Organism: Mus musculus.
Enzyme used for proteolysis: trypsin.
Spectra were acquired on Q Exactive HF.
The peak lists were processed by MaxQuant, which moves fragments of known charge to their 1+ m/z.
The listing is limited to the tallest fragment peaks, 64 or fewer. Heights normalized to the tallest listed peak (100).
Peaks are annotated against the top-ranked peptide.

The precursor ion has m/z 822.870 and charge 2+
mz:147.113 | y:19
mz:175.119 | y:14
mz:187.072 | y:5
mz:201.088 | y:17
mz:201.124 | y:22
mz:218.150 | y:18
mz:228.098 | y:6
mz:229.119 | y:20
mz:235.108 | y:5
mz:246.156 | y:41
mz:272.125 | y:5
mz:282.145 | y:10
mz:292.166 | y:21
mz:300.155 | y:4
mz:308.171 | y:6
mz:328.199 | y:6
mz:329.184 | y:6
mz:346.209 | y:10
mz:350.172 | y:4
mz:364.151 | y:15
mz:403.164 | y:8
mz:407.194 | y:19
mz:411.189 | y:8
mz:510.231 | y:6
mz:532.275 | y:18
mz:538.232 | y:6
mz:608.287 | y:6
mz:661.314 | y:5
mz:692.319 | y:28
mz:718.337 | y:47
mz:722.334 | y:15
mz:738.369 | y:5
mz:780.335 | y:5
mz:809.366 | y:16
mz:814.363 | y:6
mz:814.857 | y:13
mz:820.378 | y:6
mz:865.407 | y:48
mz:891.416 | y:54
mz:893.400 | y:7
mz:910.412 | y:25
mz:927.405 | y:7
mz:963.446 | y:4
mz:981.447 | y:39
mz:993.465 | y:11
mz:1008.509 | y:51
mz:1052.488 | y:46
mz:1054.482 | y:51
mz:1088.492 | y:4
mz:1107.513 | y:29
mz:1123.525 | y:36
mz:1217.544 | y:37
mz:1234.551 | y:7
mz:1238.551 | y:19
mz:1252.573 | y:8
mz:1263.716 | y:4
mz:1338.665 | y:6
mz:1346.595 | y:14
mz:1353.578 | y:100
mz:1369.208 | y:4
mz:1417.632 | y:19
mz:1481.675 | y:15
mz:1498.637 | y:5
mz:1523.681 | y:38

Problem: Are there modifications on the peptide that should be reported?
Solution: None.

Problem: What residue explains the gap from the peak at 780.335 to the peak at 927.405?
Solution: The distance between the peaks is 147.070, which fits the residue mass of phenylalanine (F), 147.068.

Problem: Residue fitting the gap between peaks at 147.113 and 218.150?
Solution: The peaks are 71.037 apart, matching alanine (A) with residue mass 71.037.

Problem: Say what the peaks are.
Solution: 147.113 -> y1, 218.150 -> y2, 346.209 -> y3, 532.275 -> y5, 661.314 -> y6, 718.337 -> y7, 865.407 -> y8, 993.465 -> y9, 1107.513 -> y10, 1238.551 -> y11, 1353.578 -> y12, 1481.675 -> y13, 292.166 -> b2, 407.194 -> b3, 538.232 -> b4, 780.335 -> b6, 927.405 -> b7, 1498.637 -> b13, 201.124 -> y2-NH3, 328.199 -> y3-H2O, 329.184 -> y3-NH3, 814.363 -> prec-NH3++

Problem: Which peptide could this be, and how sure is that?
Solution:
#1 YKDMNQFGEGEQAK [secure, 99%]

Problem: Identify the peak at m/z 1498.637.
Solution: Peak at m/z 1498.637, assigned b13: the first 13 residues (YKDMNQFGEGEQA), charge 1+.

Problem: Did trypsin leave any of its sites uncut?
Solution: Missed after K2; count 1.

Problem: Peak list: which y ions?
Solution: y1, y2, y3, y5, y6, y7, y8, y9, y10, y11, y12 and y13.

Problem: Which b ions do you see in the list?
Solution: b2, b3, b4, b6, b7 and b13.